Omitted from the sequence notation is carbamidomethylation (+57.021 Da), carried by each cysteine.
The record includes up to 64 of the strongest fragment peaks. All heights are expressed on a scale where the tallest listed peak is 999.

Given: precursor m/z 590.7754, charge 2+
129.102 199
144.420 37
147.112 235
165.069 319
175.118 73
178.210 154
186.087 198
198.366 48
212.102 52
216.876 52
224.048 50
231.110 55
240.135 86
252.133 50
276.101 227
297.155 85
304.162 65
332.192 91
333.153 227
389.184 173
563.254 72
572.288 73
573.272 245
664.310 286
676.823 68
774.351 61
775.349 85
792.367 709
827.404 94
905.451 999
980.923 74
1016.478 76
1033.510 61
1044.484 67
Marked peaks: 175.118 y1; 212.102 b2-CH4SO; 276.101 b2; 304.162 y2; 389.184 b3; 563.254 y4; 664.310 y5; 774.351 y6-H2O; 775.349 y6-NH3; 792.367 y6; 905.451 y7; 1016.478 y8-NH3; 1033.510 y8
Plausible peptides:
* M[+15.9949]QIQTQMER, probability 99%
Mods: oxidation on M1; Theoretical neutral mass: 1179.5376 Da; Error: -1.2 ppm; Intensity explained: 54%; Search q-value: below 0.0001; From protein: uS12 prolyl 3-hydroxylase (LOC113500247, A0A7E5W7Z7)

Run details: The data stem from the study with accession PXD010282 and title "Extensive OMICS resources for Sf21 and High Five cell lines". The study covers Spodoptera frugiperda and Trichoplusia ni. Sample conditions: strain: High Five; material: cells; extract: tryptic peptides, high pH reversed-phase prefractionated; method: MaxQuant Andromeda peak list, HCD FTMS. Digest: trypsin. Charge deconvolution was applied to those fragments whose charge was readable.